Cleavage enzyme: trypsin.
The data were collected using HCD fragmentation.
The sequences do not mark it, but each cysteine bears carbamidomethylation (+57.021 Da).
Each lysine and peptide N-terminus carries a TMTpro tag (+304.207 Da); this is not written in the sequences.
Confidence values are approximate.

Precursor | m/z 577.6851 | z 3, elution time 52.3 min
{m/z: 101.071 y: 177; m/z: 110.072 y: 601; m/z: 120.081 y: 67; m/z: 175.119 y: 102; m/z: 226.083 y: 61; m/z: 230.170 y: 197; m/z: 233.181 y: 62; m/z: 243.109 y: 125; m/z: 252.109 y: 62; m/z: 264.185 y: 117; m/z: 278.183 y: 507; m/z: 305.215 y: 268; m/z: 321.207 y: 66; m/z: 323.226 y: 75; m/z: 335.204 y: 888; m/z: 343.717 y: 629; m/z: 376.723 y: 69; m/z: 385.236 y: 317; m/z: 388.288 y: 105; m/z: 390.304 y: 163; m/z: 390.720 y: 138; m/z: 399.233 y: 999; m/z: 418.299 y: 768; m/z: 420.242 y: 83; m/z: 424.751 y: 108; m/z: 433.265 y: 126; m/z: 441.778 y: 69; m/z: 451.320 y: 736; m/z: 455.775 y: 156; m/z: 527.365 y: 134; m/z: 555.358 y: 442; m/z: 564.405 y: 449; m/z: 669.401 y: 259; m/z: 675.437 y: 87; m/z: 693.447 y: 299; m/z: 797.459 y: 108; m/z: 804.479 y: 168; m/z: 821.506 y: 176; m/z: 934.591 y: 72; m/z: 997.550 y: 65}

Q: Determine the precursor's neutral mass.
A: 1730.033 Da, from (m/z − 1.00728) × 3.

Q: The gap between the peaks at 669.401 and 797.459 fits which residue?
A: Spacing 128.058 -> glutamine (Q), residue mass 128.059.

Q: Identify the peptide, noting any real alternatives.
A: LHNQLQELK
Chance of being right: 99%

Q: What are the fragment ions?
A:
101.071: imm(Q)
110.072: imm(H)
243.109: int(NQ)
252.109: int(HN)
278.183: b_2++
305.215: cleaved tag
335.204: b_3++
390.304: a_1
390.720: b_4-NH3++
399.233: b_4++
418.299: b_1
451.320: y_1
455.775: b_5++
527.365: a_2
555.358: b_2
564.405: y_2
669.401: b_3
675.437: y_3-H2O
693.447: y_3
797.459: b_4
804.479: y_4-NH3
821.506: y_4
934.591: y_5

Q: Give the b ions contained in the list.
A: b1, b2, b3, b4 and b5.

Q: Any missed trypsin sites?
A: None were missed.